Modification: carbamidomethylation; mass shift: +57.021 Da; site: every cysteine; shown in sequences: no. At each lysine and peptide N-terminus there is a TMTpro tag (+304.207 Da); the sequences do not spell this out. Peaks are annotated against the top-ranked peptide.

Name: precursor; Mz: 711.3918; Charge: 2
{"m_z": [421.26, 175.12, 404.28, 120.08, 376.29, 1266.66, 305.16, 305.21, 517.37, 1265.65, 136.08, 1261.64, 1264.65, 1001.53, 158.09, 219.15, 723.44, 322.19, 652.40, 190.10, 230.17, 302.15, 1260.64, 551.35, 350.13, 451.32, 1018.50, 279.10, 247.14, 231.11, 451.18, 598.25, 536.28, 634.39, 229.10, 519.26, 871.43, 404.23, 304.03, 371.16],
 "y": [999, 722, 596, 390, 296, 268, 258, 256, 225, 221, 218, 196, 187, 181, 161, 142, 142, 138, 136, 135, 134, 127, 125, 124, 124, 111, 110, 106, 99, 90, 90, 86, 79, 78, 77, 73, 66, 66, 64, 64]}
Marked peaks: 175.12 (y1 +R), 322.19 (y2 +F), 421.26 (y3 +V), 536.28 (y4 +D), 871.43 (y7 +TAY), 1018.50 (y8 +F), 404.28 (b1 +V), 551.35 (b2 +F), 652.40 (b3 +T), 723.44 (b4 +A), 1001.53 (b6 +YD), 158.09 (y1-17), 305.16 (y2-17), 404.23 (y3-17), 519.26 (y4-17), 634.39 (b3-18), 376.29 (a1), 219.15 (internal-VF-28), 247.14 (internal-VF), 279.10 (internal-YD), 350.13 (internal-AYD), 451.18 (internal-TAYD), 120.08 (Imm-F), 136.08 (Imm-Y), 305.21 (cleaved tag)
Possible peptides:
1) VFTAYDVFR (99%)
Chemical formula: C62[13C]7H101N13[15N]2O17
Intensity explained: 73%
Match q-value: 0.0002
Source protein: Alpha-tocopherol transfer protein (Ttpa, P41034)
Protein positions: 126-134
Organism: Rattus norvegicus
Neutral mass: 1420.769 Da
Order not fixed by the main ion series: none

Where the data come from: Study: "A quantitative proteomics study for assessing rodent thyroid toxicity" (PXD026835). In terms of species, the sample is from Rattus norvegicus. Sample conditions: strain: Wistar (RjHan:WI), male; material: liver; fraction: 1. Protein cleavage by trypsin. Acquisition details: instrument Q Exactive HF, fragmentation HCD.